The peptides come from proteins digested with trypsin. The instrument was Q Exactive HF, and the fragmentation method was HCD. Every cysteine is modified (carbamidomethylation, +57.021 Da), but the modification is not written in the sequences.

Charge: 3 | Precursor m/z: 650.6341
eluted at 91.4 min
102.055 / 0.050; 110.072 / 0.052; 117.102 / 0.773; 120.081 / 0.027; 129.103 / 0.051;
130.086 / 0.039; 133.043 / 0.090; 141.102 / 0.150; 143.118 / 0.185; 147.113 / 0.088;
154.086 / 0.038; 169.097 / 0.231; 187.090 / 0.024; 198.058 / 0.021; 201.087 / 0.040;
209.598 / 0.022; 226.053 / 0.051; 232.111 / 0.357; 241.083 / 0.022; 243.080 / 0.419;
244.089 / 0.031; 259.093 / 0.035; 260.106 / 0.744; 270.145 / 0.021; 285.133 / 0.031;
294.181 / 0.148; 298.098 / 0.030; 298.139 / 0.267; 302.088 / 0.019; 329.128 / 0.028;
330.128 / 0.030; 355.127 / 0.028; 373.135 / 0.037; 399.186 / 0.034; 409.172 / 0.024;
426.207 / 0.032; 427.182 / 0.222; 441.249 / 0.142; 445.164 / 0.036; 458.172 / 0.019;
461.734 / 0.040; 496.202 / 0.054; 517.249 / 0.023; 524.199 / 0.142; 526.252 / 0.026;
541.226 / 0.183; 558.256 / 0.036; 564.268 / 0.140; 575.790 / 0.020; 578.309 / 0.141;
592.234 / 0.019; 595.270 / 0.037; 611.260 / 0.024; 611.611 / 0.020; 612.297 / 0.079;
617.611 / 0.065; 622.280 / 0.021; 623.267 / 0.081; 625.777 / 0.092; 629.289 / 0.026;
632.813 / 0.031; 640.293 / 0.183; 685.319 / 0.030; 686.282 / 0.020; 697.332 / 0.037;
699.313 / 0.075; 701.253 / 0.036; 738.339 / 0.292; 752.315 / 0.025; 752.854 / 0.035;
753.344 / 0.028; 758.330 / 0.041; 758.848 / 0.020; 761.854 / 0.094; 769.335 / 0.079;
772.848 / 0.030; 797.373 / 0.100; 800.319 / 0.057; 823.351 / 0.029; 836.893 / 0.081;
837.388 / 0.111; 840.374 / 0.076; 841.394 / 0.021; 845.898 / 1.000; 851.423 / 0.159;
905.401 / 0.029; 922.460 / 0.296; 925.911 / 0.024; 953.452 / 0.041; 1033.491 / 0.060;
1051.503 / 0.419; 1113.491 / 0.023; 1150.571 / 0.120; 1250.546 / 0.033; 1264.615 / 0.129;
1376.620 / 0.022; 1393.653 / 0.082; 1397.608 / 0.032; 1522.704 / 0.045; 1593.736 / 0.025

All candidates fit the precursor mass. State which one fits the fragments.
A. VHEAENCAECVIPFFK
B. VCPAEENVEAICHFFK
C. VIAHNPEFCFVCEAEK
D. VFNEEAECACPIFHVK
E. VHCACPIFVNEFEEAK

Answer: B

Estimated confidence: 99%
Marked peaks: 102.055 (imm(E)), 110.072 (imm(H)), 120.081 (imm(F)), 129.103 (y1-H2O), 130.086 (y1-NH3), 133.043 (imm(C(cam))), 141.102 (PA-CO internal), 147.113 (y1), 169.097 (PA internal), 201.087 (AE internal), 232.111 (a2), 241.083 (EE-H2O internal), 259.093 (EE internal), 260.106 (b2), 285.133 (HF internal), 294.181 (y2), 298.098 (CH internal), 298.139 (PAE internal), 329.128 (CPA internal), 330.128 (AEE internal), 355.127 (EEN-H2O internal), 373.135 (EEN internal), 427.182 (PAEE internal), 441.249 (y3), 445.164 (CHF internal), 458.172 (CPAE internal), 461.734 (y7(2+)), 517.249 (y8-H2O(2+)), 526.252 (y8(2+)), 541.226 (PAEEN internal), 564.268 (y14(3+)), 575.790 (y9(2+)), 578.309 (y4), 592.234 (CHFF internal), 617.611 (y15(3+)), 632.813 (y10(2+)), 640.293 (PAEENV internal), 686.282 (b6), 697.332 (y11(2+)), 738.339 (y5), 752.854 (y12-H2O(2+)), 753.344 (y12-NH3(2+)), 761.854 (y12(2+)), 797.373 (y13(2+)), 800.319 (b7), 836.893 (y14-H2O(2+)), 837.388 (y14-NH3(2+)), 845.898 (y14(2+)), 851.423 (y6), 922.460 (y7), 925.911 (y15(2+)), 1033.491 (y8-H2O), 1051.503 (y8), 1150.571 (y9), 1264.615 (y10), 1376.620 (y11-NH3), 1393.653 (y11), 1522.704 (y12), 1593.736 (y13)